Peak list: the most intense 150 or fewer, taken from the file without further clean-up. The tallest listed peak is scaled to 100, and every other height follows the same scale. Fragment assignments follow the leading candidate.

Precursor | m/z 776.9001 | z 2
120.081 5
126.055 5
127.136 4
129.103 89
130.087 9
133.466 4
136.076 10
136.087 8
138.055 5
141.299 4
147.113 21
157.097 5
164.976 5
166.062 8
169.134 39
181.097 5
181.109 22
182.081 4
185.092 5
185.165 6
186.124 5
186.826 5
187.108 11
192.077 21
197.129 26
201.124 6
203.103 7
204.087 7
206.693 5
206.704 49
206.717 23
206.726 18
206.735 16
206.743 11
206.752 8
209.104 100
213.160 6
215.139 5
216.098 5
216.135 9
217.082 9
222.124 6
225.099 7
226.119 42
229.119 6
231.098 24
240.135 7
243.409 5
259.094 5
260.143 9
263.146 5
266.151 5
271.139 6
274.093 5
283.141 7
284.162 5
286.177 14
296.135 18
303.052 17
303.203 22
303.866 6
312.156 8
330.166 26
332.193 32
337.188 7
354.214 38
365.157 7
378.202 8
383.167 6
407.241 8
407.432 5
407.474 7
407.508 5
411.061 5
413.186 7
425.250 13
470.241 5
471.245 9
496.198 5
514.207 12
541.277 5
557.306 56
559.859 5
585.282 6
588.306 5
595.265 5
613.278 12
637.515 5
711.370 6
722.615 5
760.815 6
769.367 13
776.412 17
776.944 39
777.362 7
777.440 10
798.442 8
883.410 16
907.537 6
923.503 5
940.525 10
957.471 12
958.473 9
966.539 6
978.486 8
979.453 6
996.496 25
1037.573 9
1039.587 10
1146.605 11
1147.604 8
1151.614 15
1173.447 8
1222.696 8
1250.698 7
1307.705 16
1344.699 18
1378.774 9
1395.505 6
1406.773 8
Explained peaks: 181.109 a2 | 209.104 b2 | 271.139 internal-GVN | 296.135 b3 | 332.193 y4 | 354.214 internal-PQK | 365.157 b4-H2O | 383.167 b4 | 425.250 internal-PQKA | 496.198 b5-H2O | 514.207 b5 | 557.306 y6 | 585.282 a6 | 595.265 b6-H2O | 613.278 b6 | 769.367 b8 | 883.410 b9 | 923.503 y10-NH3 | 940.525 y10 | 978.486 b10-H2O | 996.496 b10 | 1039.587 y11 | 1344.699 y14
Matches:
- AHSSMVGVNLPQKAGG: 0.99
Modifications: none
Formula: C65H109N21O21S
Theoretical neutral mass: 1551.7828 Da
Precursor mass error: +1.9 ppm
Matched intensity: 30%
Bonds covered: 9 of 15
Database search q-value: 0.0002
Neutral mass: 1551.786 Da
Cleavage: one end was not made by the enzyme
Residues whose order the peaks leave open: A1-H2, G7-V8, P11-Q12, K13-G16

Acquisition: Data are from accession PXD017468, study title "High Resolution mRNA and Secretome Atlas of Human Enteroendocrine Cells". Sample origin: Homo sapiens. Recorded for this sample: material: organoid conditioned medium; treatment: forskolin; dose: 10 µM; time: 24 h secretion after 5 days differentiation; extract: 10 kDa filtrate, endogenous peptides. Proteins were proteolysed with trypsin. Instrument used: Q Exactive HF. Fragmentation used: HCD.